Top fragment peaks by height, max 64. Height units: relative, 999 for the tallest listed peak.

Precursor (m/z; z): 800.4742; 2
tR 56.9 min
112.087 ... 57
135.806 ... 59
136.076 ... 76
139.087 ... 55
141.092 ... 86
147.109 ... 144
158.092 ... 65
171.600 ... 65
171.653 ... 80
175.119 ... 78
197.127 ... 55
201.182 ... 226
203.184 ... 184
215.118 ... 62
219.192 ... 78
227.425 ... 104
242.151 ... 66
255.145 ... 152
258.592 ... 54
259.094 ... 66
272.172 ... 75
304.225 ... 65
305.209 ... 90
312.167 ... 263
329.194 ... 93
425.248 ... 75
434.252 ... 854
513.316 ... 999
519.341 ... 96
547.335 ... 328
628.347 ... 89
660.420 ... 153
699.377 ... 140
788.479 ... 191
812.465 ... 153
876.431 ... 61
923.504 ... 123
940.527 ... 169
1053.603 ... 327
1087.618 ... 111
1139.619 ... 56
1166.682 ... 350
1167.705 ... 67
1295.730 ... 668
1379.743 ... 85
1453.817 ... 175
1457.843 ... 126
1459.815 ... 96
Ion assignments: 175.119 = y1 | 272.172 = y2 | 329.194 = y3 | 513.316 = y5 | 628.347 = y6 | 699.377 = y7 | 812.465 = y8 | 940.527 = y9 | 1053.603 = y10 | 1166.682 = y11 | 434.252 = b1 | 547.335 = b2 | 660.420 = b3 | 788.479 = b4 | 1087.618 = b7 | 158.092 = y1-NH3 | 255.145 = y2-NH3 | 312.167 = y3-NH3 | 425.248 = y4-NH3 | 923.504 = y9-NH3 | 519.341 = a2 | 242.151 = int LQ | 112.087 = immonium R-NH3
Peptide matches:
#1 [iTRAQ8plex]-ELLQLADALGPR: near certain, 99%
Elemental formula: C64[13C]7H122N19[15N]O21 | Backbone bonds with an ion: 10 of 11 | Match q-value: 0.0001 | Source protein: Uridine 5'-monophosphate synthase (UMPS, A0A452G192) | Location: 265-276 | Neutral mass: 1598.934 Da | Order not fixed by the main ion series: A8-L9

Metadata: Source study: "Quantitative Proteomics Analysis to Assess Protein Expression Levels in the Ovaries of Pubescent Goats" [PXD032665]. Sample: Capra hircus. Conditions of this sample: strain: Anhui white goat; material: ovary; itraq mix: prepubertal and pubertal ovaries. The sample was digested using trypsin. Instrument = Q Exactive HF.